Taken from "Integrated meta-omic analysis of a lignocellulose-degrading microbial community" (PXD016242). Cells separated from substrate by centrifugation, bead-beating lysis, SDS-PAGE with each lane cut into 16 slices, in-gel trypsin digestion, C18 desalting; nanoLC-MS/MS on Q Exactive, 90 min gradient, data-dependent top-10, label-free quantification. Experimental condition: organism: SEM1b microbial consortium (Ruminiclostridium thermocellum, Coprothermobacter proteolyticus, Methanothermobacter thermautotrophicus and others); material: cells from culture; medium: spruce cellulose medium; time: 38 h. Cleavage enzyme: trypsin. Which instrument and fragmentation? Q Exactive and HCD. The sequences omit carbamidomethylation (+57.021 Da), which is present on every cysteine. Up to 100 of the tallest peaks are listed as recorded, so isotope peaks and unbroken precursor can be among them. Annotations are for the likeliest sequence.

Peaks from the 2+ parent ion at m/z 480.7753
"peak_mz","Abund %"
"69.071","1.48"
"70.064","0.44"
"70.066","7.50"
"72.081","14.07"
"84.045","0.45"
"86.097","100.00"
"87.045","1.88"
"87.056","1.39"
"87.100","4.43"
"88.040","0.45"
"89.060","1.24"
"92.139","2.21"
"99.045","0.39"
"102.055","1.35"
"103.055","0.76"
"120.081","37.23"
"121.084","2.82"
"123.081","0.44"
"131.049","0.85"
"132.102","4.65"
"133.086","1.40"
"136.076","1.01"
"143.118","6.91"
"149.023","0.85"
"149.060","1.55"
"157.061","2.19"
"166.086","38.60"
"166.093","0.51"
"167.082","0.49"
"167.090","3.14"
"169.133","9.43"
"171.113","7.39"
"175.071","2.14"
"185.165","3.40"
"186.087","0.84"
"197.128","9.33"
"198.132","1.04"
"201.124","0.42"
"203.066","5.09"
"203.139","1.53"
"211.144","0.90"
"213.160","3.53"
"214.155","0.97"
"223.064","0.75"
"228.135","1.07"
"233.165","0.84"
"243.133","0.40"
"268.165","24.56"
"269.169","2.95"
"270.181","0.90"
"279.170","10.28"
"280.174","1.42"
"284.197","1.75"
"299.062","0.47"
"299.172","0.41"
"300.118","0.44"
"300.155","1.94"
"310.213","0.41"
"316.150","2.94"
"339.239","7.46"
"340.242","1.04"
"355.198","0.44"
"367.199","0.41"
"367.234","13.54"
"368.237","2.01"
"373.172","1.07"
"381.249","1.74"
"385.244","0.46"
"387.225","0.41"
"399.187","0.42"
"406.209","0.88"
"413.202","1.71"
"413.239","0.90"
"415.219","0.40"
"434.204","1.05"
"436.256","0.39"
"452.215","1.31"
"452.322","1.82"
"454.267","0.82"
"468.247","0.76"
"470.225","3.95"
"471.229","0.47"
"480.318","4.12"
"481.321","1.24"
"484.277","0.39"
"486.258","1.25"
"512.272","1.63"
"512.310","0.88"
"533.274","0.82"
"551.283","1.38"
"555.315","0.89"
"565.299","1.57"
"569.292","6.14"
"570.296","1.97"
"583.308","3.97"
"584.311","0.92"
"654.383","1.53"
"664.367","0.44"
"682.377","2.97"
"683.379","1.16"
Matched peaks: 70.066 (immonium P) | 72.081 (immonium V) | 86.097 (immonium L/I) | 87.100 (immonium L/I iso1) | 88.040 (immonium D) | 120.081 (immonium F) | 121.084 (immonium F iso1) | 143.118 (int VA-CO) | 166.086 (y1) | 167.090 (y1 iso1) | 169.133 (int PV-CO) | 171.113 (int VA) | 175.071 (a2) | 185.165 (int VL-CO) | 197.128 (int PV) | 198.132 (int PV iso1) | 203.066 (b2) | 211.144 (int IP) | 213.160 (int VL) | 268.165 (int PVA) | 269.169 (int PVA iso1) | 270.181 (int VAV) | 279.170 (y2) | 280.174 (y2 iso1) | 284.197 (int AVL) | 310.213 (int IPV) | 316.150 (b3) | 367.234 (int PVAV) | 368.237 (int PVAV iso1) | 381.249 (int IPVA) | 413.202 (b4) | 480.318 (int PVAVL) | 481.321 (int PVAVL iso1) | 484.277 (a5) | 512.272 (b5) | 555.315 (a6) | 565.299 (b6-H2O) | 583.308 (b6) | 584.311 (b6 iso1) | 654.383 (a7) | 664.367 (b7-H2O) | 682.377 (b7) | 683.379 (b7 iso1)
Top hit: SDIPVAVLF
P(correct): 99%
Modified residues: none
Chemical formula: C46H73N9O13
Theoretical neutral mass: 959.5328 Da
Bonds covered: 7 of 8
Source protein: Thioredoxin reductase (Cthe_1946, A3DGT5)
Precursor neutral mass: 959.536 Da
Order not shown by the fragments: S1-D2